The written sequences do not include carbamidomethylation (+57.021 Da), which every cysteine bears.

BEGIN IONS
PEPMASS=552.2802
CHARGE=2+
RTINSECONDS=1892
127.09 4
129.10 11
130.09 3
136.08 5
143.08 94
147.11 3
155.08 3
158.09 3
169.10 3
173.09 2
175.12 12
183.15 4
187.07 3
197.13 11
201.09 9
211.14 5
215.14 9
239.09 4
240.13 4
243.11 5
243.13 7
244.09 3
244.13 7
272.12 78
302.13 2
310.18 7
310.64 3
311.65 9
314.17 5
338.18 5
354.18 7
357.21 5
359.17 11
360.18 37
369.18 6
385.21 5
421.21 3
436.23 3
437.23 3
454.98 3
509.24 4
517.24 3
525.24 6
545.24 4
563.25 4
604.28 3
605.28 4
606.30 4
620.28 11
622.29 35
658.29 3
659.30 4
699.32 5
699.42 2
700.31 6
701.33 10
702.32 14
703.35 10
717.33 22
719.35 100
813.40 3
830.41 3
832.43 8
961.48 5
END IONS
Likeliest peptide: AAELPP[+15.9949]GNYR - moderate
Precursor neutral mass: 1102.546 Da
Assigned peaks:
136.08,imm. Y
143.08,b2
158.09,y1-NH3
173.09,internal AE-CO
175.12,y1
183.15,internal LP-CO
201.09,internal AE
211.14,internal LP
215.14,internal EL-CO
243.13,internal EL
244.13,a3
272.12,b3
311.65,y5++
314.17,internal AEL
338.18,y2
357.21,a4
360.18,y6++
385.21,b4
509.24,y4
545.24,internal PP[+15.9949]GNY
622.29,y5
702.32,y6-NH3
719.35,y6
832.43,y7
961.48,y8

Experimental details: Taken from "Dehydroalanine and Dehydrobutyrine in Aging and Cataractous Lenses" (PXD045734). Sampled organism(s): Homo sapiens. Conditions of this sample: material: lens fiber cells; extract: urea-insoluble fraction; lens region: cortex. The sample was digested using trypsin. Recorded with HCD fragmentation (instrument: Q Exactive).